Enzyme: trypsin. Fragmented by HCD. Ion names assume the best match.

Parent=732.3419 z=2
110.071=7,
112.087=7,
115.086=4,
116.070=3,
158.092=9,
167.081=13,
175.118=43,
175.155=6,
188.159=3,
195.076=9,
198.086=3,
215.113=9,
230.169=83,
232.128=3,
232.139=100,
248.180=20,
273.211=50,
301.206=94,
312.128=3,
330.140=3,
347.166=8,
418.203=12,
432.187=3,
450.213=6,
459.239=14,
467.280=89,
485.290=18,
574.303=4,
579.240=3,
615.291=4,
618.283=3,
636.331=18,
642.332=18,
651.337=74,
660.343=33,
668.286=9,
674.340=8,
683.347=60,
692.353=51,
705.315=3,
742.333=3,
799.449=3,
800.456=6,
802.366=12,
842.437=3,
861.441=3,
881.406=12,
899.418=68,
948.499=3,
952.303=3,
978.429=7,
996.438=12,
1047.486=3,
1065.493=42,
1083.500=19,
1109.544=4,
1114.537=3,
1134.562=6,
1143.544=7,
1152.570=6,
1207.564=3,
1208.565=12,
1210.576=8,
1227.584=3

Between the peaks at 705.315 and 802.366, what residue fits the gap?
Gap 97.051: proline (P), residue mass 97.053.

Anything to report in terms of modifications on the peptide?
Yes. Modification entry: a TMT 6/10/11-plex tag on the N-terminus and phosphorylation on S3.

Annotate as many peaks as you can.
175.118 y1
232.139 y2
347.166 y3
418.203 y4
618.283 y6
705.315 y7
802.366 y8
899.418 y9
450.213 y9 2+
301.206 b1
158.092 y1-NH3
215.113 y2-NH3
330.140 y3-NH3
881.406 y9-H2O
1065.493 y11-H3PO4
467.280 b3-H3PO4
948.499 b8-H3PO4
1134.562 b10-H3PO4
273.211 a1
683.347 p-H3PO4 2+
112.087 imm. R-NH3
230.169 whole tag

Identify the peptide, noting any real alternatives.
1) (tmt)-APS(ph)PPSAEADGR, probability 99%

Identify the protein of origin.
Uncharacterized protein (CHLRE_06g302250v5, A0A2K3DR52), residues 454 to 465.